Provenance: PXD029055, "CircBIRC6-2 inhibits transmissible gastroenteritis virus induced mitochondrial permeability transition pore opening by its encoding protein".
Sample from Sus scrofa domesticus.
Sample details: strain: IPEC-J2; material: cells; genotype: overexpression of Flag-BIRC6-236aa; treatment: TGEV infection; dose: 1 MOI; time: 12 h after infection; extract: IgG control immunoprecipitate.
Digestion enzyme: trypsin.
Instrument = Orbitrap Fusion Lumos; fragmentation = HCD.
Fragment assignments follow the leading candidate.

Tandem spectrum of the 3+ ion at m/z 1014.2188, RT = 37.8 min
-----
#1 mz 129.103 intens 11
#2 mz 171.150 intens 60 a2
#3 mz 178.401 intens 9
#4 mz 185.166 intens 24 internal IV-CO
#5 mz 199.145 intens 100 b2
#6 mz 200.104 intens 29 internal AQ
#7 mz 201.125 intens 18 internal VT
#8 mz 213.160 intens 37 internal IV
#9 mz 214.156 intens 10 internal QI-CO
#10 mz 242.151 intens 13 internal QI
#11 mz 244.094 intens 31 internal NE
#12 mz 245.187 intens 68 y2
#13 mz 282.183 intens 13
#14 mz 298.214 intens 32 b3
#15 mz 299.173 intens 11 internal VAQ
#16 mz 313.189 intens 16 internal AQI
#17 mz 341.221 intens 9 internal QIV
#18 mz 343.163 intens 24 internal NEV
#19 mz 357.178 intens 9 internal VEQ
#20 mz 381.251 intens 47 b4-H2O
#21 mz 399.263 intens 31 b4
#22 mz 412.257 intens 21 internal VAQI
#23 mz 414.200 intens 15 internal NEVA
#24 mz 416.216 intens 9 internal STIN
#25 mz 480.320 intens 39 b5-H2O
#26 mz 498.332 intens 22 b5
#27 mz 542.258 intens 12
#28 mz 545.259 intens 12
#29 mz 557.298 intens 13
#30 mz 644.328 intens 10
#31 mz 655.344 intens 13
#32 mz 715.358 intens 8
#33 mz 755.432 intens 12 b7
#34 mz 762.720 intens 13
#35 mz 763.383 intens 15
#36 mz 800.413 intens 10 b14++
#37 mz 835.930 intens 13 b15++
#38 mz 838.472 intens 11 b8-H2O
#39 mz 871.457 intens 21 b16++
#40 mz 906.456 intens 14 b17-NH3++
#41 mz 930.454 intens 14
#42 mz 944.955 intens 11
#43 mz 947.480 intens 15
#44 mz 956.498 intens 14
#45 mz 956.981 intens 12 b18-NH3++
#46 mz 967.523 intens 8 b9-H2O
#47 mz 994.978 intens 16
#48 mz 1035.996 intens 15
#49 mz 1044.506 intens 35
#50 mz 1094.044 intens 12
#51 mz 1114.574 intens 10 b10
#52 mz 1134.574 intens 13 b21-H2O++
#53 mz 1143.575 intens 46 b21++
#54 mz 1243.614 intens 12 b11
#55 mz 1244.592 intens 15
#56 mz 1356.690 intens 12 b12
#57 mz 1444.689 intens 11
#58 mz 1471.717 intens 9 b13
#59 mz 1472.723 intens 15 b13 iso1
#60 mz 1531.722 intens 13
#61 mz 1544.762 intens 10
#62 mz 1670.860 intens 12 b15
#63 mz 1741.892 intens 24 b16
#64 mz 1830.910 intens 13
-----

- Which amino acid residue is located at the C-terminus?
  L/I (leucine or isoleucine).

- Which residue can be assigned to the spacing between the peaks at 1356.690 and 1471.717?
  The difference is 115.027, which corresponds to aspartate (D), residue mass 115.027.

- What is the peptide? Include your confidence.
  - VVVTVEQTEEELDKAASTINEVAQIVLL - 99%

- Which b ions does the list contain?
  b2, b3, b4, b5, b7, b10, b11, b12, b13, b14, b15, b16 and b21.

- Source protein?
  Serine palmitoyltransferase 1 (SPTLC1, A0A8D1KWV6), residues 446 to 473; number of other genes with the same peptide: 1.

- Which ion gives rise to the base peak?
  The ion observed at m/z 199.145 is b2. It represents the first 2 residues (VV), charge 1+.